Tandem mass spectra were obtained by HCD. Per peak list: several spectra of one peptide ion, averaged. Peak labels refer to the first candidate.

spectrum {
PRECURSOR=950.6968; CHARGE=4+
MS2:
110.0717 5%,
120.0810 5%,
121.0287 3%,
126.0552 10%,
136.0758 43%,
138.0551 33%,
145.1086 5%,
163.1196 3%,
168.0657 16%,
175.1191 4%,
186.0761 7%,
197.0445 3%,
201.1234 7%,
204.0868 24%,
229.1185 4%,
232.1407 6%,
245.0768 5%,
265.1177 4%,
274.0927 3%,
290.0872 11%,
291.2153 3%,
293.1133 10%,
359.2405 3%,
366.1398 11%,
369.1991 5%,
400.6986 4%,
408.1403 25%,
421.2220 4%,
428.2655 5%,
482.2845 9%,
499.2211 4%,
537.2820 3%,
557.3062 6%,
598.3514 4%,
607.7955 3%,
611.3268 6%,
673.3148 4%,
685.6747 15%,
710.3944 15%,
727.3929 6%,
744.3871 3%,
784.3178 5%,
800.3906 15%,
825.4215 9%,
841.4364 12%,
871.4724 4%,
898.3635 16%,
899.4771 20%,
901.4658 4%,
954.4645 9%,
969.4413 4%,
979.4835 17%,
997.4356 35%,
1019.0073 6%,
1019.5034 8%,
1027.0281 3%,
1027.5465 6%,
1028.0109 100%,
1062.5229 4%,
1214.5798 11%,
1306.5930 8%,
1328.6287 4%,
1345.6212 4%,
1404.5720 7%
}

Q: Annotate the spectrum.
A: 1028.0109 y16^2+, 136.0758 Imm-Y, 997.4356 b7, 408.1403 internal-YED, 979.4835 y15^2+, 898.3635 b6, 710.3944 y6, 685.6747 y16^3+, 800.3906 b6-H3PO4, 841.4364 internal-PPMK[iTRAQ4plex]EN, 1214.5798 y10, 293.1133 internal-YE, 825.4215 y7, 482.2845 y4, 954.4645 y8, 1019.5034 y16-NH3^2+, 1306.5930 b10-H3PO4, 201.1234 internal-DI-CO, 1404.5720 b10, 232.1407 y2, 611.3268 y5, 727.3929 internal-PPMK[iTRAQ4plex]E, 1019.0073 y16-H2O^2+, 557.3062 b4-H3PO4, 369.1991 y3, 110.0717 Imm-H, 145.1086 cleaved tag, 784.3178 b5, 428.2655 b3-H3PO4, 245.0768 internal-ED, 1062.5229 b8-H3PO4, 229.1185 internal-DI, 265.1177 internal-YE-CO, 1328.6287 y11, 598.3514 internal-PPMK[iTRAQ4plex], 969.4413 a7, 175.1191 y1, 607.7955 y10^2+, 744.3871 internal-PMK[iTRAQ4plex]EN, 359.2405 b2

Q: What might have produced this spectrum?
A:
1. [iTRAQ4plex]-TLS[Phospho]EENVYEDILDPPMK[iTRAQ4plex]ENPYEDVELHGR, 95%

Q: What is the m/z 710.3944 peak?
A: The peak at m/z 710.3944 is y6: the last 6 residues (VELHGR), charge 1+.

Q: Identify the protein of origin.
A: DENN domain-containing protein 2A (Dennd2a, Q8C4S8), residues 356 to 384.

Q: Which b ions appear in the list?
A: b2, b5, b6, b7 and b10.